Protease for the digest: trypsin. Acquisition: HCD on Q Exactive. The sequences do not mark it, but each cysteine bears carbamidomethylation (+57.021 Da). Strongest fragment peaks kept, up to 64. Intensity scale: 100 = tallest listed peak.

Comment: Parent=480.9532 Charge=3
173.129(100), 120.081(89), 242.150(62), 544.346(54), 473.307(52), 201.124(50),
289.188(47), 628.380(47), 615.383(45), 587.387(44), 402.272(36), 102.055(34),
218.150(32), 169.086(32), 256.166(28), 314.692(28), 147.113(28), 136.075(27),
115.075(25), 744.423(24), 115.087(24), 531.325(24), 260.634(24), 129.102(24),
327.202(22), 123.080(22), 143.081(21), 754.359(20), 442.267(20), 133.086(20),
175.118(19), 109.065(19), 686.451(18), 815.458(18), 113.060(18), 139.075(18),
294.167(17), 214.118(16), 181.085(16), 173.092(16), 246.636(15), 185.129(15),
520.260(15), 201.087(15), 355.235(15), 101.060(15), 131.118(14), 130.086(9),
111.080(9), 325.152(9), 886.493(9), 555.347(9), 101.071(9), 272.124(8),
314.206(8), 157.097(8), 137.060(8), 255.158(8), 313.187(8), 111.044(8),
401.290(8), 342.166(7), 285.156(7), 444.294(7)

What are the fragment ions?
147.113 [y(1) +K] | 218.150 [y(2) +A] | 289.188 [y(3) +A] | 402.272 [y(4) +L] | 473.307 [y(5) +A] | 544.346 [y(6) +A] | 615.383 [y(7) +A] | 744.423 [y(8) +E] | 815.458 [y(9) +A] | 886.493 [y(10) +A] | 201.124 [b(2) +SL] | 314.206 [b(3) +L] | 442.267 [b(4) +Q] | 555.347 [b(5) +L] | 129.102 [y(1)-18] | 130.086 [y(1)-17] | 173.129 [a(2)] | 214.118 [int. AAA] | 256.166 [int. LAA] | 272.124 [int. AAE] | 313.187 [int. QLA] | 327.202 [int. AAAL] | 355.235 [int. LLQ] | 101.071 [immonium Q] | 102.055 [immonium E]

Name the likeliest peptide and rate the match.
* SLLQLAAEAAALAAK (99%)
Apparently also in the isolation window: RHPEYAVSVLLR (3+), giving 175.118 [y(1)] | 294.167 [b(2)] | 520.260 [b(4)] | 587.387 [y(5)] | 686.451 [y(6)] | 754.359 [b(6)]